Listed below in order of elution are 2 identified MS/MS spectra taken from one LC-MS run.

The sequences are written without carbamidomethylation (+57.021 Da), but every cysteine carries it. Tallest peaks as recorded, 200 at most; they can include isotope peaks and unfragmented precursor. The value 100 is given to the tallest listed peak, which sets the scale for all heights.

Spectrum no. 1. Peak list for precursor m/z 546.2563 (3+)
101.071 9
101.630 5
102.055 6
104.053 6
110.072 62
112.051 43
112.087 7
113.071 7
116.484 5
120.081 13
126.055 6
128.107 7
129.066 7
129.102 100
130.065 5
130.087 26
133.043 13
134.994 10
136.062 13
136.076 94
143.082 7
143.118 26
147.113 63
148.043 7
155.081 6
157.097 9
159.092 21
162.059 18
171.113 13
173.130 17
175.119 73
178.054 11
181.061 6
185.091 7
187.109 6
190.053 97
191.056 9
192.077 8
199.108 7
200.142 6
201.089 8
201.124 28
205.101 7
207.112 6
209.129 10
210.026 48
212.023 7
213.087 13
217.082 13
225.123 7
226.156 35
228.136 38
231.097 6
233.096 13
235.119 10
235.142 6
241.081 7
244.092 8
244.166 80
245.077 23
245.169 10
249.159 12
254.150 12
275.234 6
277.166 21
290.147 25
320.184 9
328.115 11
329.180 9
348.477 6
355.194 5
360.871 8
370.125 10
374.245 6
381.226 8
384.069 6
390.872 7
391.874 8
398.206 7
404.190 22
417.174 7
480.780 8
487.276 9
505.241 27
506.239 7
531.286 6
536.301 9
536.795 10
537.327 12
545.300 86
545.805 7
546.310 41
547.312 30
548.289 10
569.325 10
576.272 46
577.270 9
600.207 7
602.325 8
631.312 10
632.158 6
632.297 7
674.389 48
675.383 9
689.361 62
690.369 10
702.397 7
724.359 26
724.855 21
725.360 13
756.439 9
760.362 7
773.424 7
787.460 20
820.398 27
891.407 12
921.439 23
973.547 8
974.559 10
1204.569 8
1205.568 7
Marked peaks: 147.113 = y1 +K, 244.166 = y2 +P, 381.226 = y3 +H, 537.327 = y4 +R, 674.389 = y5 +H, 973.547 = y7 +WI, 487.276 = y7++, 602.325 = y9++ +TE, 724.359 = y11++ +DE, 190.053 = b1 +(ac)-M(ox), 129.102 = y1-H2O, 130.087 = y1-NH3, 226.156 = y2-H2O, 329.180 = y5-NH3++, 241.081 = b2-CH4SO, 370.125 = b3-CH4SO, 162.059 = a1, 417.174 = TEW internal, 102.055 = imm. E, 104.053 = imm. M, 110.072 = imm. H, 112.087 = imm. R-NH3, 159.092 = imm. W, 191.056 = b1 isotope, 245.169 = y2 isotope, 724.855 = y11++ isotope, 725.360 = y11++ 2nd isotope
Leading candidate: (ac)-M(ox)DETEWIHRHPK - very strong, 99%
Modifications: acetylation on the N-terminus and oxidation on M1
Protein: Fascin-3 (FSCN3, Q9NQT6)
Residues: 1-12

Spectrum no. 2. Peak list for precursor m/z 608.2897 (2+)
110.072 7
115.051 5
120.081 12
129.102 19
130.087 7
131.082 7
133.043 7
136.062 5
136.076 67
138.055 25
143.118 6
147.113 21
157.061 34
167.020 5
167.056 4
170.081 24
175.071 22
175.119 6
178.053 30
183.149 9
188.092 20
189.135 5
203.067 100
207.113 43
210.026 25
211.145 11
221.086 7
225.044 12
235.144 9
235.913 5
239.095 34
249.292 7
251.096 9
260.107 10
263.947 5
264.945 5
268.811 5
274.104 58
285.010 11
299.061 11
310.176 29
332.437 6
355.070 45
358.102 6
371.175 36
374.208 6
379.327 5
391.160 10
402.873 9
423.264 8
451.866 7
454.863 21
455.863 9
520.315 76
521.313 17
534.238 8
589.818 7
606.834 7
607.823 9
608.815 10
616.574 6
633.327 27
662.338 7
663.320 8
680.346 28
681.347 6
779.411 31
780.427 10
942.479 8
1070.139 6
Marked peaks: 147.113 = y1 +K, 310.176 = y2 +Y, 423.264 = y3 +L, 520.315 = y4 +P, 680.346 = y5 +C, 779.411 = y6 +V, 942.479 = y7 +Y, 203.067 = b2 +SD, 274.104 = b3 +A, 129.102 = y1-H2O, 130.087 = y1-NH3, 663.320 = y5-NH3, 175.071 = a2, 183.149 = PL-CO internal, 211.145 = PL internal, 260.107 = VC internal, 371.175 = CPL internal, 374.208 = PLY internal, 534.238 = CPLY internal, 133.043 = imm. C(cam), 136.076 = imm. Y, 681.347 = y5 isotope
Leading candidate: SDAYVCPLYK - very strong, 99%
Modifications: only the fixed ones
Protein: Dynein axonemal heavy chain 12 (DNAH12, Q6ZR08)
Residues: 3038-3047

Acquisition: Organism(s): Homo sapiens. Experimental condition: material: ejaculated spermatozoa. The digesting enzyme was trypsin. The experiment used HCD for fragmentation.